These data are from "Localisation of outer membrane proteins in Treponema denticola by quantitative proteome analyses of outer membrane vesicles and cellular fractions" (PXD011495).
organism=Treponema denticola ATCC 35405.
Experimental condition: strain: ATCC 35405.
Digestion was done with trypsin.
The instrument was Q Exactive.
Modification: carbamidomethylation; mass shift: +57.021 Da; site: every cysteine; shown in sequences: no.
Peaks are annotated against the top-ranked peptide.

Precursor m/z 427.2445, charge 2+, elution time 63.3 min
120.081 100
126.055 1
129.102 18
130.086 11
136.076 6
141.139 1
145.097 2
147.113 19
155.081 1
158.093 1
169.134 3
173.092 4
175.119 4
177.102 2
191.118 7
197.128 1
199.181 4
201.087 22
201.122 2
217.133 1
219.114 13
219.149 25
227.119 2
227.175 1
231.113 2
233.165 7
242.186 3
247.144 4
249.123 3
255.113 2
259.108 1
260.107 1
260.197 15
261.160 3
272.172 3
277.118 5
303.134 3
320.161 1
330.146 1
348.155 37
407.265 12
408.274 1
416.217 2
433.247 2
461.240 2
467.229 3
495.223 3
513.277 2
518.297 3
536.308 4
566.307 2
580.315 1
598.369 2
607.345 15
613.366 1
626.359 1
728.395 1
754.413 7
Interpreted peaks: 120.08 = imm(F), 129.10 = y(1)-18, 130.09 = y(1)-17, 147.11 = y(1), 173.09 = internal AE-28, 191.12 = internal FA-28, 201.09 = internal AE, 219.11 = internal FA, 219.15 = a(2), 233.17 = internal FL-28, 242.19 = y(2)-18, 247.14 = b(2), 249.12 = internal EF-28, 259.11 = internal EF-18, 260.20 = y(2), 261.16 = internal FL, 277.12 = internal EF, 330.15 = internal FAE-18, 348.16 = internal FAE, 407.27 = y(3), 461.24 = internal AEFL, 495.22 = internal FAEF, 518.30 = y(4)-18, 536.31 = y(4), 607.35 = y(5), 754.41 = y(6)
Match: VFAEFLK
How sure: 0.99
Other possibilities: n/a
Calculated mass: 852.4745 Da; Precursor mass error: -0.1 ppm; Bonds covered: 6 of 6; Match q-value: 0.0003